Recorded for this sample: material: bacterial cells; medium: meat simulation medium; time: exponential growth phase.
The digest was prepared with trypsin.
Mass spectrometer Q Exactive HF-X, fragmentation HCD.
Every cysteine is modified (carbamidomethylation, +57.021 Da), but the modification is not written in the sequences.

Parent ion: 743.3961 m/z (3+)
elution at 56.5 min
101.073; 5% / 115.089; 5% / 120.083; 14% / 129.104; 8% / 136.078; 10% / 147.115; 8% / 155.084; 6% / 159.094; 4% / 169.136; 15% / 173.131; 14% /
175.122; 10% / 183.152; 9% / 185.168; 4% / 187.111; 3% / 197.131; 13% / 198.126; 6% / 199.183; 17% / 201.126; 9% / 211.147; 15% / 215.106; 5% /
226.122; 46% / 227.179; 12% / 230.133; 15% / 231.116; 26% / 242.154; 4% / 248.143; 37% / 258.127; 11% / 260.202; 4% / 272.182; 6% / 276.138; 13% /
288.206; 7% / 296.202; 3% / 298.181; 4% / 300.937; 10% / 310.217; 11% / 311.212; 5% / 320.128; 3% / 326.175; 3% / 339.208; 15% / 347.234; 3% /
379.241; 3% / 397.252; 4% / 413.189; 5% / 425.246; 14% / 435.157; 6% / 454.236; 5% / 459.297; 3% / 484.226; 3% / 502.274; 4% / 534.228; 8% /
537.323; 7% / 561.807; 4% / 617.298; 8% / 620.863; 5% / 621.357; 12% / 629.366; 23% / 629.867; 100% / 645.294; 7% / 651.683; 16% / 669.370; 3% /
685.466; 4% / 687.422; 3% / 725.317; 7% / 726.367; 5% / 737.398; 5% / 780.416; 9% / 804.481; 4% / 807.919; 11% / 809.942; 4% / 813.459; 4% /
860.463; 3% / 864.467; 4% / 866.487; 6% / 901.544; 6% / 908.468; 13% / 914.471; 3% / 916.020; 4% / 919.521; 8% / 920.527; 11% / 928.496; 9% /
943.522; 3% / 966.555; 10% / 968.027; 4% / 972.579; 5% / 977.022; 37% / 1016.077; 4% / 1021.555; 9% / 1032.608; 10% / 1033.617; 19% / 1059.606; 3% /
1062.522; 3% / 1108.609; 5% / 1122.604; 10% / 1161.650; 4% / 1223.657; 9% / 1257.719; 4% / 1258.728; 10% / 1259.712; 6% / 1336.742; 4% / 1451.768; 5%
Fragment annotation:
y_1: 175.122
y_4: 537.323
y_6: 780.416
y_7: 908.468
y_8: 1021.555
y_9: 1122.604
y_9^2+: 561.807
y_10: 1223.657
y_11: 1336.742
y_12: 1451.768
y_13^2+: 807.919
y_14^2+: 864.467
y_16^2+: 928.496
y_17^2+: 977.022
y_17^3+: 651.683
b_2: 276.138
y_8-H2O^2+: 502.274
b_2-H2O: 258.127
b_4-NH3: 413.189
b_5-NH3: 484.226
a_1: 101.073
a_2: 248.143
int PGA: 226.122
int GAL: 242.154
int PGAL: 339.208
int PGALYD: 617.298
Imm-F: 120.083
Imm-Y: 136.078
Proposed peptides: {"QFPGALYDLTTLQQDAYKR": 0.99}
Modifications: none
Elemental formula: C101H154N26O31
Calculated mass: 2227.1273 Da
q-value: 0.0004
Neutral mass: 2227.166 Da
Stretches of unproven order: Q1-F2, G4-A5, Q14-D15, A16-K18